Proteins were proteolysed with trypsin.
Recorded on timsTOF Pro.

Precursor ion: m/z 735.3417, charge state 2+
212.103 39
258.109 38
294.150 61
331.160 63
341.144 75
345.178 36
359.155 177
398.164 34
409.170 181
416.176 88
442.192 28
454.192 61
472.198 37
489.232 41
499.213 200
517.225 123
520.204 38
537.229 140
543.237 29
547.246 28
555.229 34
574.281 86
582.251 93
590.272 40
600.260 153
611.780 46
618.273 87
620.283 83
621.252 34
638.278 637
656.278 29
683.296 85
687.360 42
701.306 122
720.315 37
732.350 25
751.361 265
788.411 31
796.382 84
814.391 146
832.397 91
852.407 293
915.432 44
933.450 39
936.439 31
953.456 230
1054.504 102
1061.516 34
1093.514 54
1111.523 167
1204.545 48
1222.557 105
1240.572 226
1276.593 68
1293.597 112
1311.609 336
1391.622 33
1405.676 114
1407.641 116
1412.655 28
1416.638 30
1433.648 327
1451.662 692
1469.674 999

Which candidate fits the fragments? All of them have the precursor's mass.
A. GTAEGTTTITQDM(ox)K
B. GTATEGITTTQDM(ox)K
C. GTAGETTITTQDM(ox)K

The answer is A.

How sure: very high, 99%
Interpreted peaks: b3-H2O (212.103) | int AEG (258.109) | y2 (294.150) | a4 (331.160) | b4-H2O (341.144) | y3-CH4SO (345.178) | b4 (359.155) | b5-H2O (398.164) | y3 (409.170) | b5 (416.176) | a6 (489.232) | b6-H2O (499.213) | b6 (517.225) | y4-NH3 (520.204) | y4 (537.229) | y5-CH4SO (574.281) | a7 (590.272) | b7-H2O (600.260) | y11-H2O^2 (611.780) | b7 (618.273) | y5-NH3 (621.252) | y5 (638.278) | y6-CH4SO (687.360) | b8-H2O (701.306) | y6 (751.361) | y7-CH4SO (788.411) | b9-H2O (814.391) | b9 (832.397) | y7 (852.407) | b10-H2O (915.432) | b10 (933.450) | y8-NH3 (936.439) | y8 (953.456) | y9 (1054.504) | b11 (1061.516) | y10-H2O (1093.514) | y10 (1111.523) | y11-H2O (1222.557) | y11 (1240.572) | y12-H2O (1293.597) | y12 (1311.609) | y13 (1412.655) | parent (1469.674)